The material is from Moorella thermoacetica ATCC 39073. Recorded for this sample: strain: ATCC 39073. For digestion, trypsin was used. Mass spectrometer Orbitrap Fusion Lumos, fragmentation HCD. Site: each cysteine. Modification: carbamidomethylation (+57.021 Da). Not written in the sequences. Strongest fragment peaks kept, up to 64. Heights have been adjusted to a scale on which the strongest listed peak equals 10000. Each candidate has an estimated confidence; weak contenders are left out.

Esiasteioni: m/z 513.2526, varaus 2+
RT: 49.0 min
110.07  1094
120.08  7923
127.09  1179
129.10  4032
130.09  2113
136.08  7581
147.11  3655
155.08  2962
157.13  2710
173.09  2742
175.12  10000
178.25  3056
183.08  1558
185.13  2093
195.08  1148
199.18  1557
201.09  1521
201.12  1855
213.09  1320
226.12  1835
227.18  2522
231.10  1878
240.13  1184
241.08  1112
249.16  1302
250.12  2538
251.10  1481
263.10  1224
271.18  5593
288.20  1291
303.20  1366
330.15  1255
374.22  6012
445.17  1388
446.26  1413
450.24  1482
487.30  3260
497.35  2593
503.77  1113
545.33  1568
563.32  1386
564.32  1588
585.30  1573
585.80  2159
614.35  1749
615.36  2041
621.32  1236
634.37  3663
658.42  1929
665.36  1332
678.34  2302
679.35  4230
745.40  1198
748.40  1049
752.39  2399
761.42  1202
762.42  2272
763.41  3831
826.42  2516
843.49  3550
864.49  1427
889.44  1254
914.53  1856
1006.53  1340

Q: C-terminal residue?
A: Lysine, i.e. K.

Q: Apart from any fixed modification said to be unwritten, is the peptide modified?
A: Yes. The peptide carries the following: oxidation on M6.

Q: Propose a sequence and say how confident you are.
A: EAFDLM[Oxidation]GVK (confidence 0.99)

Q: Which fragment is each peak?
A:
y1 147.11
y3 303.20
y4 450.24
y5 563.32
b2 201.09
y1-H2O 129.10
y1-NH3 130.09
y6-CH4SO 614.35
y7-CH4SO 761.42
b2-H2O 183.08
b3-H2O 330.15
b4-H2O 445.17
a2 173.09
imm F 120.08